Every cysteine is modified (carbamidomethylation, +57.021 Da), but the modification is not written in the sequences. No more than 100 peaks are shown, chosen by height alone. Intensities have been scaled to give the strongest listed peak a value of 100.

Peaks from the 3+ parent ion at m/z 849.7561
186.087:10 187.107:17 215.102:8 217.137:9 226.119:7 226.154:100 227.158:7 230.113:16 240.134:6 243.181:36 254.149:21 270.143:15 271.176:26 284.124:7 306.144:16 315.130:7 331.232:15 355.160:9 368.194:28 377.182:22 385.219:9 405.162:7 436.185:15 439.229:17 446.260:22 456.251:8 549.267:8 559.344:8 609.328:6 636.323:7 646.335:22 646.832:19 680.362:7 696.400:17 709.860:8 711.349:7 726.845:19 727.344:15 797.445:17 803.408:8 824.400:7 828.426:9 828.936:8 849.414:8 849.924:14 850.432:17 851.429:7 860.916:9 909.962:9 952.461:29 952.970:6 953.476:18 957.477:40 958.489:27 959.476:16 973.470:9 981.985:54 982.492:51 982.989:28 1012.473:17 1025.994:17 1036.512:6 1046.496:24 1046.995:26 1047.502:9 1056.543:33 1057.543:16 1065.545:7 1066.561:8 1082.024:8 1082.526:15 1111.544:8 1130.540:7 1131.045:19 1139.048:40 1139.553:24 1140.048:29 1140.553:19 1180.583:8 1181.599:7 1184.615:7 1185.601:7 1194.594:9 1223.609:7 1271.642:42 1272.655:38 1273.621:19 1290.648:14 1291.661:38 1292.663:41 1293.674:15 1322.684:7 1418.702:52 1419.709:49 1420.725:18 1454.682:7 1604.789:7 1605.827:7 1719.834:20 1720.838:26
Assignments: y3 (331.232), y4 (446.260), y5 (559.344), y6 (696.400), y7 (797.445), y8 (957.477), y9 (1056.543), y10 (1184.615), y11 (1271.642), y11^2 (636.323), y12 (1418.702), y12^2 (709.860), y14 (1604.789), y15 (1719.834), y16^2 (909.962), y17^2 (953.476), y18^2 (981.985), y19^2 (1046.496), y20^2 (1082.024), y21^2 (1139.048), b2 (271.176), b3 (385.219), b4 (456.251), b8 (828.426), y18-NH3^2 (973.470), y21-NH3^2 (1130.540), b2-NH3 (254.149), b3-NH3 (368.194), b4-NH3 (439.229), b7-H2O (711.349), b10-H2O (1012.473), b11-H2O (1111.544), a2 (243.181), int NA (186.087), int SV (187.107), int VD (215.102), int NAE (315.130), y18^2 M+1 (982.492), y18^2 M+2 (982.989), y19^2 M+1 (1046.995), y19^2 M+2 (1047.502), y9 M+1 (1057.543), y20^2 M+1 (1082.526), y21^2 M+1 (1139.553), y21^2 M+2 (1140.048), y21^2 M+3 (1140.553), y11 M+1 (1272.655), y12 M+1 (1419.709), y12 M+2 (1420.725), y15 M+1 (1720.838)
Ranked matches:
1. [Carbamyl]-KVNAEGSVDSVFSQVCTHLDALK (99%)
Modifications: carbamylation on the N-terminus
Matched intensity: 59%
Species: Homo sapiens
Observed mass: 2546.246 Da

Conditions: Derived from Homo sapiens. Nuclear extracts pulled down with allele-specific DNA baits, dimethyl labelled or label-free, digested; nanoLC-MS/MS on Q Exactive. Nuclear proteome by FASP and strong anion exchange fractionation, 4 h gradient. Experimental condition: strain: LoVo. enzyme=trypsin. Fragmentation: HCD.